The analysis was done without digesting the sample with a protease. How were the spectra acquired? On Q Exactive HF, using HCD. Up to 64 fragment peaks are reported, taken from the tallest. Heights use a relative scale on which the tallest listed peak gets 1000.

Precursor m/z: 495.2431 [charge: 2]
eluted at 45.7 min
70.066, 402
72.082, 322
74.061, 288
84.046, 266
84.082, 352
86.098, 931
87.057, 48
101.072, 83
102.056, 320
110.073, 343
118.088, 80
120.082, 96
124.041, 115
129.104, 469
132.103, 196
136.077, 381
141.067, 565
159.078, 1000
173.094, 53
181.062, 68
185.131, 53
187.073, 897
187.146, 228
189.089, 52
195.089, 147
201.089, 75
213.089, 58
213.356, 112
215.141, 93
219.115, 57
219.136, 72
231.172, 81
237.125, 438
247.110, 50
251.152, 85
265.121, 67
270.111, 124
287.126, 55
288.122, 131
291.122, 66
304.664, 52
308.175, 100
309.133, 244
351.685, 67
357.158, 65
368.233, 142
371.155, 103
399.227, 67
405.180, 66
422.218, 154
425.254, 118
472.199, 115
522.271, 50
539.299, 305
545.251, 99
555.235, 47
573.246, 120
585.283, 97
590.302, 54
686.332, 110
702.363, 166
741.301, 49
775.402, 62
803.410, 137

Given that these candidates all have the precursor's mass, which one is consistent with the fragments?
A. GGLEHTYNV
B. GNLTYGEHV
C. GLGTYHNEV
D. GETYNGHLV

D - GETYNGHLV.

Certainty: very strong, 99%
Peak identities:
ion	m/z
immonium V	72.08
immonium T	74.06
immonium E-H2O	84.05
immonium L/I	86.10
immonium N	87.06
immonium E	102.06
immonium H	110.07
y1	118.09
immonium Y	136.08
a2	159.08
b2	187.07
internal GH	195.09
y2	231.17
internal TY-CO	237.13
internal TY-H2O	247.11
internal HL	251.15
internal TY	265.12
b3-H2O	270.11
b3	288.12
internal GHL	308.18
internal NGH	309.13
y6(2+)	351.69
y3	368.23
b7-H2O(2+)	371.16
internal NGHL	422.22
y4	425.25
internal YNGH	472.20
y5-NH3	522.27
y5	539.30
y6	702.36
b7-H2O	741.30
y7	803.41